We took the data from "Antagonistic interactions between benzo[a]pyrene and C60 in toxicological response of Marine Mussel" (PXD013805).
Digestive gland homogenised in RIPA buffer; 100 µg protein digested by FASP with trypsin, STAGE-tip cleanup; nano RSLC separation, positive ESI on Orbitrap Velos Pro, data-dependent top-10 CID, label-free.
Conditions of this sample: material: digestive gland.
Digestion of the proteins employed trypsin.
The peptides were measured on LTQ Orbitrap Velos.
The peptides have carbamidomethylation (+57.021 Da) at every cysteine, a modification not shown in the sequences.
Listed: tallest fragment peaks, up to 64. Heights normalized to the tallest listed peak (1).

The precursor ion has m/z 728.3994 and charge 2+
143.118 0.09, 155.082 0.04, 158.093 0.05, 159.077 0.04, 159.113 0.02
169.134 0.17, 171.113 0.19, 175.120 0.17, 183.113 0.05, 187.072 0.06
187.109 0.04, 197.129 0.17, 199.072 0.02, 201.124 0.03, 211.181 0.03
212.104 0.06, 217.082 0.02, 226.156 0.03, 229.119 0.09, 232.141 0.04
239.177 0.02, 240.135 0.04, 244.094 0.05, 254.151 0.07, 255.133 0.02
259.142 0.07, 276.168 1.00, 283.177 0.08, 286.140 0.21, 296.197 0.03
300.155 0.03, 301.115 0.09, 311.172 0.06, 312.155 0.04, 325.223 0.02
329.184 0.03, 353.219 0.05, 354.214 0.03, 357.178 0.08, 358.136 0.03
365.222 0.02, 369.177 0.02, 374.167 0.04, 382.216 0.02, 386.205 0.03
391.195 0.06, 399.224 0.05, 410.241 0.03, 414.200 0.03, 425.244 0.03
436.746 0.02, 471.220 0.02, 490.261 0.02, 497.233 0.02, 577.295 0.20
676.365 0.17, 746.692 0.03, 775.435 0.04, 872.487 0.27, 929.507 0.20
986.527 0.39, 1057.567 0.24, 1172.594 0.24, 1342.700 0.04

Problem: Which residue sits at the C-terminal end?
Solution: Arginine (R).

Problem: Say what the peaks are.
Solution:
y2	276.168
y10	986.527
y8	872.487
y11	1057.567
y12	1172.594
GID internal	286.140
y9	929.507
y5	577.295
b2	171.113
y6	676.365
PV-CO internal	169.134
PV internal	197.129
y1	175.120
DAGG internal	301.115
ID internal	229.119
a2	143.118
GIDA internal	357.178
y2-NH3	259.142
GPV internal	254.151
GGP internal	212.104
GGPV internal	311.172
DA internal	187.072
y3	391.195
DAG internal	244.094
y1-NH3	158.093
b4	399.224
GPVV internal	353.219
y14	1342.700
y3-NH3	374.167
DA-CO internal	159.077
y7	775.435
GP internal	155.082
VS internal	187.109
ID-CO internal	201.124
IDA internal	300.155
PVV internal	296.197
VS-CO internal	159.113
y4	490.261
DT-H2O internal	199.072
DT internal	217.082
y8^2	436.746

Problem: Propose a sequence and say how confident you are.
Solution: IGIDAGGPVVSVDTR - secure

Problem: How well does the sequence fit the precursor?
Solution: m/z (calc) = 728.3937; error = +7.8 ppm.

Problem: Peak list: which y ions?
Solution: y1, y2, y3, y4, y5, y6, y7, y8, y9, y10, y11, y12 and y14.

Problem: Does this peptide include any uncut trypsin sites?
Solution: No, none.